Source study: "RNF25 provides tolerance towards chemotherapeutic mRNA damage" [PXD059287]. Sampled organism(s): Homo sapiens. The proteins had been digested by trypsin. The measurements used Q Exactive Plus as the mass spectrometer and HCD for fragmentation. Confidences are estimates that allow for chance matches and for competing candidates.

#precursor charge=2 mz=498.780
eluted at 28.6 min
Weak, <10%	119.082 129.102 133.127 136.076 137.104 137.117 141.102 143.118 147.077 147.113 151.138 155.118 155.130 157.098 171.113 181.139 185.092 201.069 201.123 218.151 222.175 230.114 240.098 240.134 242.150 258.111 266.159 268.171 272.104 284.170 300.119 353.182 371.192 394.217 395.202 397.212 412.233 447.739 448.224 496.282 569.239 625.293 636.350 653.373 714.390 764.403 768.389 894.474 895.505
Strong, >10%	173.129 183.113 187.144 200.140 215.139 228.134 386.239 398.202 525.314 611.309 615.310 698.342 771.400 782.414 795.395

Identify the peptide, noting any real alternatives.
TLEQLQEK(+8.01) (0.99)

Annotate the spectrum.
y1 = 155.13; y2 = 284.17; y3 = 412.23; y4 = 525.31; y5 = 653.37; y6 = 782.41; y7 = 895.51; b2 = 215.14; y1-H2O = 137.12; y2-H2O = 266.16; y3-H2O = 394.22; y3-NH3 = 395.20; y5-NH3 = 636.35; y6-H2O = 764.40; a2 = 187.14; int. LEQ-H2O = 353.18; int. LEQ = 371.19

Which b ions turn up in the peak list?
b2.